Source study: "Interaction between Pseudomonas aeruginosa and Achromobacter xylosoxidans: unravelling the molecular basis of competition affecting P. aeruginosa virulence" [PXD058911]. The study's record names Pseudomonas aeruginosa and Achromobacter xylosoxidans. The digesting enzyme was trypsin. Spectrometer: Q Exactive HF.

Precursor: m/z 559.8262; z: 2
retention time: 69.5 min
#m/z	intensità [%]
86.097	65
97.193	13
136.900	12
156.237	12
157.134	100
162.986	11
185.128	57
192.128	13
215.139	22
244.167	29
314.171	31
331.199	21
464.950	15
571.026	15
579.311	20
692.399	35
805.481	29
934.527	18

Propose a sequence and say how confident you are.
ALEILTFSPK [99%]

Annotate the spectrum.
[(86.10, "imm L/I"), (157.13, "a2"), (185.13, "b2"), (215.14, "int. LT"), (244.17, "y2"), (314.17, "b3"), (331.20, "y3"), (579.31, "y5"), (692.40, "y6"), (805.48, "y7"), (934.53, "y8")]

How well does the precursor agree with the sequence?
Error in ppm: -0.4 (calculated m/z 559.8264).

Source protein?
Large ribosomal subunit protein uL22 (rplV, A0A0X8P189, Alcaligenes xylosoxydans), residues 32 to 41.